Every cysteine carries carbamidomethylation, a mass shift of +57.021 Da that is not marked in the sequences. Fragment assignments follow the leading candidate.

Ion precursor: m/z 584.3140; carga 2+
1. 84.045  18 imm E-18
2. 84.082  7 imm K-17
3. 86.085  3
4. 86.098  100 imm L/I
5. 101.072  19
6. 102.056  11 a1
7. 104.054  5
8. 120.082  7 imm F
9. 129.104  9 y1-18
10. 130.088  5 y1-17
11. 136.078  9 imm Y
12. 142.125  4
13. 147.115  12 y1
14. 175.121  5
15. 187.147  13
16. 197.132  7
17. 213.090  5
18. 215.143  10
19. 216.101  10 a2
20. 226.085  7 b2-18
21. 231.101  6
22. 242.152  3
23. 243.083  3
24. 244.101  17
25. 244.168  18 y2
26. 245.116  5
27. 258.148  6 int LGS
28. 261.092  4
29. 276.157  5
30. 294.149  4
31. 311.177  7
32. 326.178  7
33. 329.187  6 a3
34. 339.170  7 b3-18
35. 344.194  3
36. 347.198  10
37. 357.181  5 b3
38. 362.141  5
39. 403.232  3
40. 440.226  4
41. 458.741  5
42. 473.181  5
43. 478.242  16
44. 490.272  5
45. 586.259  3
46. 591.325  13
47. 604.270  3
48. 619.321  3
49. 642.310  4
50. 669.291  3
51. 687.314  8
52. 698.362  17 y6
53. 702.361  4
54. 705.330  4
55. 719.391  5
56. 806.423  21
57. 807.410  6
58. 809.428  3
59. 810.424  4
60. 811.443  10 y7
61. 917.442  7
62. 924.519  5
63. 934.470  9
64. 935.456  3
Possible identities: {"ENLLGSYFPK": 0.99}
Chemical formula: C55H82N12O16 | Monoisotopic mass: 1166.5972 Da | Mass error: +13.9 ppm | Cleavages seen: 4 of 9 | Taxon: Homo sapiens | Precursor neutral mass: 1166.613 Da | Specificity: one end was not made by the enzyme | Order not fixed by the main ion series: E1-L3, G5-F8

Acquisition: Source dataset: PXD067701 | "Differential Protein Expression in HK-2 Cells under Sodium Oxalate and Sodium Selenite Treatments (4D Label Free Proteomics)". In terms of species, the sample is from Homo sapiens. Experimental condition: strain: HK-2; material: cells; treatment: sodium oxalate. The protein sample was treated with trypsin for digestion. Spectra were acquired by HCD fragmentation; the instrument was Q Exactive.